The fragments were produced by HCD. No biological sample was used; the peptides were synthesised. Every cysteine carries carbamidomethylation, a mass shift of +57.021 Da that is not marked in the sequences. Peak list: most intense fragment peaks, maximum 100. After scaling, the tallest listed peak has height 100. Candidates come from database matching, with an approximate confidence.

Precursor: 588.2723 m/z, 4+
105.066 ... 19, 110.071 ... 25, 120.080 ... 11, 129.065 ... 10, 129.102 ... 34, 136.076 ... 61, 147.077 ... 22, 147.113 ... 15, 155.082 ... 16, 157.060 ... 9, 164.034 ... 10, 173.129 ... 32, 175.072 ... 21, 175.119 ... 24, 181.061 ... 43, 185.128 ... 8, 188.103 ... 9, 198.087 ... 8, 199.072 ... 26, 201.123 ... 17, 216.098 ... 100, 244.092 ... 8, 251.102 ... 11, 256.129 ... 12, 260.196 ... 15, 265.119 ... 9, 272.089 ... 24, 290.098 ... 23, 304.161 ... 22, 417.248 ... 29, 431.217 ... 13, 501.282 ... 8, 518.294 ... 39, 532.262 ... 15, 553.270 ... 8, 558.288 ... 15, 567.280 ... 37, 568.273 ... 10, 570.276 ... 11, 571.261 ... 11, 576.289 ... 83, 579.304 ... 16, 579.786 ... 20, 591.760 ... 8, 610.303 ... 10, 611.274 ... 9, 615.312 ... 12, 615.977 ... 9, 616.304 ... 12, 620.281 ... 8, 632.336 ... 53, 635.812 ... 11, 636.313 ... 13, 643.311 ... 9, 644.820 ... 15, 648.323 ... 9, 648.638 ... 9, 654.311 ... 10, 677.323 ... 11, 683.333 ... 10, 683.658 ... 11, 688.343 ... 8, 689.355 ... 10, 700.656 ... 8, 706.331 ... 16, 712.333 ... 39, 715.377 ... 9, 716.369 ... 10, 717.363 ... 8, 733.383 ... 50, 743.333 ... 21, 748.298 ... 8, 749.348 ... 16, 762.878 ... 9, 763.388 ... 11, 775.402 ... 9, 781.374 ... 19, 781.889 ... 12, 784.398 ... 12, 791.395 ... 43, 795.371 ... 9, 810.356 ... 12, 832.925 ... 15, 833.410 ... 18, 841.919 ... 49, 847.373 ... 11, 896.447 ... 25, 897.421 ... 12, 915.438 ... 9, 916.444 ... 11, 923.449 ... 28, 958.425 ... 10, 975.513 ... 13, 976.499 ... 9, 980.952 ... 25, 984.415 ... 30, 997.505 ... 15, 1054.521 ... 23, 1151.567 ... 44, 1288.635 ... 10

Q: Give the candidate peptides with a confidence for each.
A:
1. SQSSDYTGHVHPGTYTNTLER 99%

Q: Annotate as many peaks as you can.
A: 216.098 = b2, 576.289 = y10^2+, 136.076 = Y immonium, 632.336 = y5, 733.383 = y6, 841.919 = y15^2+, 1151.567 = y10, 791.395 = y14^2+, 712.333 = y19^3+, 518.294 = y4, 567.280 = y10-H2O^2+, 417.248 = y3, 923.449 = y16^2+, 199.072 = b2-NH3, 896.447 = y7, 980.952 = y17^2+, 110.071 = H immonium, 175.119 = y1, 272.089 = int. SSD-H2O, 290.098 = int. SSD, 1054.521 = y9, 304.161 = y2, 147.077 = int. SS-CO, 175.072 = int. SS, 833.410 = y15-NH3^2+, 155.082 = int. PG, 644.820 = y11^2+, 997.505 = y8, 431.217 = int. GHVH, 636.313 = y11-NH3^2+, 256.129 = int. PGT, 615.312 = y5-NH3, 635.812 = y11-H2O^2+, 654.311 = y17^3+, 958.425 = b18-H2O^2+, 1288.635 = y11, 157.060 = int. SS-H2O, 188.103 = a2, 762.878 = y13^2+, 715.377 = y6-H2O, 265.119 = int. YT, 615.977 = y16^3+, 198.087 = b2-H2O